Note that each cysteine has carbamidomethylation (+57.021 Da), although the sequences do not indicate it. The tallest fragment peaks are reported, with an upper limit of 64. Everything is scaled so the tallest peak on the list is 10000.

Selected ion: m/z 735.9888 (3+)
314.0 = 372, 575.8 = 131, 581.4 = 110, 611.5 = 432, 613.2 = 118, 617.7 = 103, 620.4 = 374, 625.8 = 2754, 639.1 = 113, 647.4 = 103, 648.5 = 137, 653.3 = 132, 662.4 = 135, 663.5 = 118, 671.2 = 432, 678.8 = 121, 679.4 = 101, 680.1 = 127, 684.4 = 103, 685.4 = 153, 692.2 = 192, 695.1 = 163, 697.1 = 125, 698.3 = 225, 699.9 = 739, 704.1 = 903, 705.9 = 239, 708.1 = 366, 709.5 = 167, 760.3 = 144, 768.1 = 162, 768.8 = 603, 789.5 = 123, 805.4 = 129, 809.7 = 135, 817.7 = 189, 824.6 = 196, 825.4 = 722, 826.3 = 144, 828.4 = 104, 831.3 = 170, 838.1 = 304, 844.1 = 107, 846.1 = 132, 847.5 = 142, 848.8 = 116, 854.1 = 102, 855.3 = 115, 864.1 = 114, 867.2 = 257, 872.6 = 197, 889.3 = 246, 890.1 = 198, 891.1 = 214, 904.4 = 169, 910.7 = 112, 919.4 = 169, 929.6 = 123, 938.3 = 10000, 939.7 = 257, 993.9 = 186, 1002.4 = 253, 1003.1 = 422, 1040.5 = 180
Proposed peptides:
1) DSEPELEEEEEVGSNEKKE	confident, 99%
Calculated monoisotopic mass: 2204.9445 Da | Error: +0.0 ppm | Cleavages seen: 4 of 18 | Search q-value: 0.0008 | Protein match: Protein wos2 (wos2, Q11118) | Residues: 168-186 | Species: Schizosaccharomyces pombe | Measured neutral mass: 2204.945 Da | Residues whose order the peaks leave open: D1-E3, E5-L6, E8-E19
Explained peaks:
314.0 = 372 = b3-H2O, 575.8 = 131 = unknown, 581.4 = 110 = unknown, 611.5 = 432 = unknown, 613.2 = 118 = unknown, 617.7 = 103 = unknown, 620.4 = 374 = unknown, 625.8 = 2754 = y16(3+), 639.1 = 113 = unknown, 647.4 = 103 = unknown, 648.5 = 137 = unknown, 653.3 = 132 = unknown, 662.4 = 135 = unknown, 663.5 = 118 = unknown, 671.2 = 432 = b6, 678.8 = 121 = unknown, 679.4 = 101 = unknown, 680.1 = 127 = unknown, 684.4 = 103 = unknown, 685.4 = 153 = unknown, 692.2 = 192 = unknown, 695.1 = 163 = unknown, 697.1 = 125 = unknown, 698.3 = 225 = unknown, 699.9 = 739 = unknown, 704.1 = 903 = y12(2+), 705.9 = 239 = unknown, 708.1 = 366 = unknown, 709.5 = 167 = unknown, 760.3 = 144 = unknown, 768.1 = 162 = unknown, 768.8 = 603 = unknown, 789.5 = 123 = unknown, 805.4 = 129 = unknown, 809.7 = 135 = unknown, 817.7 = 189 = unknown, 824.6 = 196 = unknown, 825.4 = 722 = unknown, 826.3 = 144 = unknown, 828.4 = 104 = unknown, 831.3 = 170 = unknown, 838.1 = 304 = unknown, 844.1 = 107 = unknown, 846.1 = 132 = unknown, 847.5 = 142 = unknown, 848.8 = 116 = unknown, 854.1 = 102 = unknown, 855.3 = 115 = unknown, 864.1 = 114 = unknown, 867.2 = 257 = unknown, 872.6 = 197 = unknown, 889.3 = 246 = y15(2+), 890.1 = 198 = unknown, 891.1 = 214 = unknown, 904.4 = 169 = unknown, 910.7 = 112 = unknown, 919.4 = 169 = unknown, 929.6 = 123 = unknown, 938.3 = 10000 = y16(2+), 939.7 = 257 = unknown, 993.9 = 186 = unknown, 1002.4 = 253 = unknown, 1003.1 = 422 = unknown, 1040.5 = 180 = unknown

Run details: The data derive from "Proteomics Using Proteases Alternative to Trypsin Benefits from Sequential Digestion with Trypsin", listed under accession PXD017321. Sample species: Schizosaccharomyces pombe OY26. Sample details: strain: oy26; material: whole cell lysate; extract: in-gel digest with AspN. The protein sample was treated with Asp-N for digestion. Note that the data were acquired on LTQ Orbitrap Elite with CID fragmentation. Fragment m/z values are accurate only to about 0.5.